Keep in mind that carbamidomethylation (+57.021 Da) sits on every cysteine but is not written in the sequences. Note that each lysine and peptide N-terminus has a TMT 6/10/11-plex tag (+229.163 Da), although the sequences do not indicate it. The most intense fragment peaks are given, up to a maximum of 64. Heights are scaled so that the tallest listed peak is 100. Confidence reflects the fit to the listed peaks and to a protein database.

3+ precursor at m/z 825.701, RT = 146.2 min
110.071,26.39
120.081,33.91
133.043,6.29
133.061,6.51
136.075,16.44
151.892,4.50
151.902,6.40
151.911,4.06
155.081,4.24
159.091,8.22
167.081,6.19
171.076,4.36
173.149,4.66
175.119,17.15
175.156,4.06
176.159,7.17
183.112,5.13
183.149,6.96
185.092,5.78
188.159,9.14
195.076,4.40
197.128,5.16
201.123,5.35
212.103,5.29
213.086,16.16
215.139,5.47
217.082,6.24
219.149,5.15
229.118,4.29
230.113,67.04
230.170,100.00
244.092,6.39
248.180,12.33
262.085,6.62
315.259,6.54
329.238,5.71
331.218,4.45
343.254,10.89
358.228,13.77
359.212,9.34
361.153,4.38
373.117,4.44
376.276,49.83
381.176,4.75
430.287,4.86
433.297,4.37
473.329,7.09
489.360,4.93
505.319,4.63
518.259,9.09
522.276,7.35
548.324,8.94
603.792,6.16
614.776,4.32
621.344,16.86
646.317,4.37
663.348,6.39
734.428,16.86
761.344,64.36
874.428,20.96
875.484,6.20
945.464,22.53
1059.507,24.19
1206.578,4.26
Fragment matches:
133.061 → y(1)
230.113 → y(2)
358.228 → b(1)
518.259 → b(2)
646.317 → b(3)
761.344 → b(4)
874.428 → b(5)
945.464 → b(6)
1059.507 → b(7)
1206.578 → b(8)
212.103 → y(2)-H2O
213.086 → y(2)-NH3
373.117 → y(3)-NH3
361.153 → internal NM(+15.99)V
120.081 → immonium F
133.043 → immonium C(cam)
230.170 → whole tag
Putative peptide: QCQDLANFSENM(+15.99)VVFGCPN
Confidence: 0.99
Molecular formula: C101[13C]4H160N27[15N]O35S3
Explained intensity: 51%
Cleavages seen: 10 of 18
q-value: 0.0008

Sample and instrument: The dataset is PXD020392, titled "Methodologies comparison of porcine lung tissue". organism=Sus scrofa domesticus. Conditions of this sample: material: lung tissue; tmt mix: control and hydrogen sulfide inhalation lung samples; fraction: fraction 4. Proteins were cut into peptides with trypsin. Acquired on Orbitrap Fusion Lumos with HCD.